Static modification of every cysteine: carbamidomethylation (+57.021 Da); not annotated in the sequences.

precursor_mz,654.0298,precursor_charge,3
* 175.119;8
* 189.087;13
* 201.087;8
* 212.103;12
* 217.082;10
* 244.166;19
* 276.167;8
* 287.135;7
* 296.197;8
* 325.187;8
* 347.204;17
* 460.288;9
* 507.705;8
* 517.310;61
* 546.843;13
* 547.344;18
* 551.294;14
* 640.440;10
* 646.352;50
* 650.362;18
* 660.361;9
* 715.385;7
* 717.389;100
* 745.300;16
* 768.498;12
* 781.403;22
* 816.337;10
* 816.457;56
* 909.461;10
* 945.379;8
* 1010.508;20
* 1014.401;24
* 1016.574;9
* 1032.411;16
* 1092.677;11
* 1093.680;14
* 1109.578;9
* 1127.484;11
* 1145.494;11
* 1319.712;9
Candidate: GSAALLQPLVTQMVNVYR 0.99
Formula: C87H146N24O25S
Cleavages seen: 9 of 17
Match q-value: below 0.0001
Precursor neutral mass: 1959.068 Da
Residues whose order the peaks leave open: G1-A4, L5-Q7, P8-L9, N15-Y17
Fragment assignments: 781.403 = y6+ | 1010.508 = y8+ | 650.362 = y5+ | 551.294 = y4+ | 909.461 = y7+ | 1319.712 = y11+ | 1109.578 = y9+ | 660.361 = y11++ | 175.119 = y1+ | 715.385 = y12-H2O++ | 287.135 = b4+

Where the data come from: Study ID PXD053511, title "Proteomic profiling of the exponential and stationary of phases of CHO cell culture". Biological source: Cricetulus griseus. Experimental condition: strain: CHO-K1GS (non-antibody producing); material: cell pellet; medium: CD FortiCHO with 4 mM L-glutamine; treatment: cycloheximide before harvest; dose: 100 µg/ml for 5 min; time: 96 h (exponential phase). Digestion was done with trypsin. For these measurements the instrument was Orbitrap Eclipse and fragmentation was done by HCD.